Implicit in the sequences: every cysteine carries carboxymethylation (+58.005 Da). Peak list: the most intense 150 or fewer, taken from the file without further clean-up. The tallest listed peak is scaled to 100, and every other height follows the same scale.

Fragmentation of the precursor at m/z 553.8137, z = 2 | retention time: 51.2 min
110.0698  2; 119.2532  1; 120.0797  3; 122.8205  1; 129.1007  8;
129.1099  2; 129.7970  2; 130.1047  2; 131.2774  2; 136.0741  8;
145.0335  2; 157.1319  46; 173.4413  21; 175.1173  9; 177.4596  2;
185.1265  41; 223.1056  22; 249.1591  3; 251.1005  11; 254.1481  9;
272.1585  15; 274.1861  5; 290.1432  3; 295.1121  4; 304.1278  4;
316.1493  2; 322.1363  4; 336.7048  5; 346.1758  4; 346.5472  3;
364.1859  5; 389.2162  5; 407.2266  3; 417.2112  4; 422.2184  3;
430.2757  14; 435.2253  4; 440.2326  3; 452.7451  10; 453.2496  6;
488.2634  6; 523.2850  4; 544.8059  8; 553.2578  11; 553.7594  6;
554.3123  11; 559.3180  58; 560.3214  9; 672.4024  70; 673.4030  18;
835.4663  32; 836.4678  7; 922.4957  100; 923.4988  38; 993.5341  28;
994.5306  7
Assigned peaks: 175.1173 [y1] | 274.1861 [y2] | 430.2757 [y3] | 559.3180 [y4] | 672.4024 [y5] | 336.7048 [y5²⁺] | 835.4663 [y6] | 922.4957 [y7] | 993.5341 [y8] | 185.1265 [b2] | 272.1585 [b3] | 435.2253 [b4] | 452.7451 [y7-H2O²⁺] | 488.2634 [y8-H2O²⁺] | 254.1481 [b3-H2O] | 417.2112 [b4-H2O] | 157.1319 [a2] | 407.2266 [a4] | 544.8059 [prec-H2O²⁺] | 223.1056 [int. SY-CO] | 251.1005 [int. SY] | 304.1278 [int. ASY-H2O] | 322.1363 [int. ASY] | 346.1758 [int. SYL-H2O] | 364.1859 [int. SYL] | 136.0741 [Imm-Y] | 453.2496 [y7-H2O²⁺ isotope] | 560.3214 [y4 isotope] | 673.4030 [y5 isotope] | 836.4678 [y6 isotope] | 923.4988 [y7 isotope] | 994.5306 [y8 isotope]
Sequence: LASYLEK[Formyl]VR
Est. probability: 0.90
Competing matches: none
Mods: formylation on K7
Molecular formula: C50H83N13O15
Calculated mass: 1105.6132 Da
Matched intensity: 85%
Observed mass: 1105.613 Da
Residues the ladder does not order: none

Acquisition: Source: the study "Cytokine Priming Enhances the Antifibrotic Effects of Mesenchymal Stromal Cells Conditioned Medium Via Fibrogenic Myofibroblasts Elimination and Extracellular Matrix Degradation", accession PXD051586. The sample was sourced from Homo sapiens. The sample: strain: adipose-derived mesenchymal stromal cells; material: conditioned medium; treatment: none (resting); extract: proteins retained on 3 kDa filter. Proteins were proteolysed with trypsin. Analysis was carried out on Orbitrap Fusion.